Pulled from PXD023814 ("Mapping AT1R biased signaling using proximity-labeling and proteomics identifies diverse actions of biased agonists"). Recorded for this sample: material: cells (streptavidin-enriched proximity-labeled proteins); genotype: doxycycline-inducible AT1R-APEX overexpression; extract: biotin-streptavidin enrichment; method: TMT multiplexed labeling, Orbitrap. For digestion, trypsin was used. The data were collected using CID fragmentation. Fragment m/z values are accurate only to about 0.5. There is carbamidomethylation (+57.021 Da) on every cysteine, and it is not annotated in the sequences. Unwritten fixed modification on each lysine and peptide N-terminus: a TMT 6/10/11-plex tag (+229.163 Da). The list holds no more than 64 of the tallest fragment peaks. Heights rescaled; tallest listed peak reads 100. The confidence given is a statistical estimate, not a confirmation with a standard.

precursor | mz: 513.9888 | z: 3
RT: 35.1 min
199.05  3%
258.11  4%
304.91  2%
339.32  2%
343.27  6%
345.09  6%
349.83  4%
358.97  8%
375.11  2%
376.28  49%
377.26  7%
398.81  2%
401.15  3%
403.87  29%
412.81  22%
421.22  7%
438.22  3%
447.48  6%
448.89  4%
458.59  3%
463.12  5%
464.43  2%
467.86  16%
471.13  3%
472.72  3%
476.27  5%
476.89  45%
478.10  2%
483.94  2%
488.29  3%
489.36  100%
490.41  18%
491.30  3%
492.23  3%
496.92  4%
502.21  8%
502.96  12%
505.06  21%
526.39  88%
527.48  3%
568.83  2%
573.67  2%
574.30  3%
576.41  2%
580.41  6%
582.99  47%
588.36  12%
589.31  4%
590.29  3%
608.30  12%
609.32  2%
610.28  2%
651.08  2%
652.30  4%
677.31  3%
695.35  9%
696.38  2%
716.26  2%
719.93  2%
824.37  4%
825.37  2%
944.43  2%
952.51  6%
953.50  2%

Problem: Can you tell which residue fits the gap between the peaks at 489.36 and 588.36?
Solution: The interval measures 99.00 and matches valine (V), residue mass 99.07.

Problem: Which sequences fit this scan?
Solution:
* LPPASEQVIK	near certain, 99%

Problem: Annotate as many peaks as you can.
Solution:
- 376.28: y1
- 489.36: y2
- 588.36: y3
- 358.97: y4^2
- 343.27: b1
- 608.30: b4
- 695.35: b5
- 824.37: b6
- 412.81: b6^2
- 952.51: b7
- 476.89: b7^2
- 526.39: b8^2
- 582.99: b9^2
- 403.87: b6-H2O^2
- 467.86: b7-H2O^2
- 580.41: a4
- 377.26: y1 iso1
- 490.41: y2 iso1
- 589.31: y3 iso1
- 609.32: b4 iso1
- 696.38: b5 iso1
- 825.37: b6 iso1
- 953.50: b7 iso1

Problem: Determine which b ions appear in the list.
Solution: b1, b4, b5, b6, b7, b8 and b9.